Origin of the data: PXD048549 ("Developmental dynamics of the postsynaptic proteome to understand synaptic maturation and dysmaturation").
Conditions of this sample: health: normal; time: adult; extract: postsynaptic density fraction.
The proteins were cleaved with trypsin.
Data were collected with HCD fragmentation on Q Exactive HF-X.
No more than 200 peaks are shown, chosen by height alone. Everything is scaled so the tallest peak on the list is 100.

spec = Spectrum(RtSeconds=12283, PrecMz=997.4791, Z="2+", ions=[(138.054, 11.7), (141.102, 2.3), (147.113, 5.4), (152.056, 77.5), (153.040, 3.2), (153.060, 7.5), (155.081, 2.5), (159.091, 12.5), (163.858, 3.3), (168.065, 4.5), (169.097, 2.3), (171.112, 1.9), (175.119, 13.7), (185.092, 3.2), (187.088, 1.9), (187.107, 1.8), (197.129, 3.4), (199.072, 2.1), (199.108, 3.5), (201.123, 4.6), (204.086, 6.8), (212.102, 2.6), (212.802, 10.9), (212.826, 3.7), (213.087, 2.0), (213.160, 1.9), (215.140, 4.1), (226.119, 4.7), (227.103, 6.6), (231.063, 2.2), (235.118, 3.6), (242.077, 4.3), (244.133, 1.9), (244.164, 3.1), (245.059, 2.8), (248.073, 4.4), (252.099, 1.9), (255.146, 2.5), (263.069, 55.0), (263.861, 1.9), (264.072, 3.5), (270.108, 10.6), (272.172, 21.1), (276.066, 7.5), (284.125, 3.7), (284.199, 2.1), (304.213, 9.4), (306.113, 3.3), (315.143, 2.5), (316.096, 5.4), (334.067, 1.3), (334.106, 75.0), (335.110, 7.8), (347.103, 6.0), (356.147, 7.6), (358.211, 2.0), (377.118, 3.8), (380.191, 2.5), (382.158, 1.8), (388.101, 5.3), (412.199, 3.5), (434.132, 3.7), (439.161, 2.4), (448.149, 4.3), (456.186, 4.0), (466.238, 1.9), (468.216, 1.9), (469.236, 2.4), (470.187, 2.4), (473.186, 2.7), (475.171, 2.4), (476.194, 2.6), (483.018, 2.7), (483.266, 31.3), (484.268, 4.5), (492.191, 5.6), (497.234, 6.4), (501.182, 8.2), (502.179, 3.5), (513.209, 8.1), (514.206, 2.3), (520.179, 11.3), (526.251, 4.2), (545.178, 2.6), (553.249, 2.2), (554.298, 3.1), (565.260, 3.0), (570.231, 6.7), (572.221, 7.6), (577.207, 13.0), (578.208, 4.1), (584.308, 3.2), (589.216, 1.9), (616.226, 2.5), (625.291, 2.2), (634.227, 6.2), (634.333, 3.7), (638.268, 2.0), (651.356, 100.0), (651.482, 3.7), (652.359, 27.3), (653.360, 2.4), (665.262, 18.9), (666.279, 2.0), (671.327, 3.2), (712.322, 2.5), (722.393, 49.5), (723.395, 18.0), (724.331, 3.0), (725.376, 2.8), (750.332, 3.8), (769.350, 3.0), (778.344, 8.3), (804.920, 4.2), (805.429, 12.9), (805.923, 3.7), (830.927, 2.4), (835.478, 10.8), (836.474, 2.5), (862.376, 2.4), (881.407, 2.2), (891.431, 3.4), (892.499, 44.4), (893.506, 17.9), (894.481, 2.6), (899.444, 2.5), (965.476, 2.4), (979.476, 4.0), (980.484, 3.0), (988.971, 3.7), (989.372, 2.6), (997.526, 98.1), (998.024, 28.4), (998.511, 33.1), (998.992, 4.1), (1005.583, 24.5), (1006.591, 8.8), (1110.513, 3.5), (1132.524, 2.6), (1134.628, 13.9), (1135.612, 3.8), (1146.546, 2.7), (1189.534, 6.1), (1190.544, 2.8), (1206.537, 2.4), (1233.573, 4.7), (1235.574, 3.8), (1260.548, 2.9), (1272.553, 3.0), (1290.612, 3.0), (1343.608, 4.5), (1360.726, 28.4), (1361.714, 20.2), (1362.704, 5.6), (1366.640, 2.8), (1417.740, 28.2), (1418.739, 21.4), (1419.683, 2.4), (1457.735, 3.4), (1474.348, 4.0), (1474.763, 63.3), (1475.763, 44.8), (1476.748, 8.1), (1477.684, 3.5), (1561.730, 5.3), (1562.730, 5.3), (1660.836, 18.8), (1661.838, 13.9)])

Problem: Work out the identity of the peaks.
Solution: y1+ 175.119, y2+ 272.172, y4+ 483.266, y5+ 554.298, y6+ 651.356, y7+ 722.393, y8+ 835.478, y9+ 892.499, y10+ 1005.583, y11+ 1134.628, y13+ 1360.726, y14+ 1417.740, y15+ 1474.763, y16+ 1660.836, y16++ 830.927, b2+ 263.069, b3+ 334.106, b4+ 520.179, b5+ 577.207, b6+ 634.227, b9+ 989.372, b12+ 1272.553, y2-NH3+ 255.146, y4-NH3+ 466.238, y6-NH3+ 634.333, y15-NH3+ 1457.735, b2-CH4SO+ 199.072, b2-H2O+ 245.059, b3-CH4SO+ 270.108, b3-H2O+ 316.096, b4-CH4SO+ 456.186, b4-H2O+ 502.179, b5-CH4SO+ 513.209, b6-CH4SO+ 570.231, a3+ 306.113, a4+ 492.191, prec-CH4SO++ 965.476, prec-NH3++ 988.971, int AP-CO 141.102, int GP 155.081, int AP 169.097, int LG 171.112, int PE-CO 199.108, int PN 212.102, int PE 227.103, int GPE 284.125, int LGL 284.199, int AWG 315.143, int PEE 356.147, int PAPN 380.191, int PEELG 526.251, W immonium 159.091, b2+ isotope 264.072, b3+ isotope 335.110, y4+ isotope 484.268, b5+ isotope 578.208, y6+ isotope 652.359, y6+ 2nd isotope 653.360, y7+ isotope 723.395, y9+ isotope 893.506, y10+ isotope 1006.591, y14+ isotope 1418.739, y15+ isotope 1475.763, y16+ isotope 1661.838

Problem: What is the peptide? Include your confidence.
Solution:
1) M[Oxidation]DAWGGPEELGLAPAPNPR - almost certain, 99%

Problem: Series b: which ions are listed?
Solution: b2, b3, b4, b5, b6, b9 and b12.

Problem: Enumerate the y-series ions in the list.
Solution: y1, y2, y4, y5, y6, y7, y8, y9, y10, y11, y13, y14, y15 and y16.

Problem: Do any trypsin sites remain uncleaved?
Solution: Count: 0.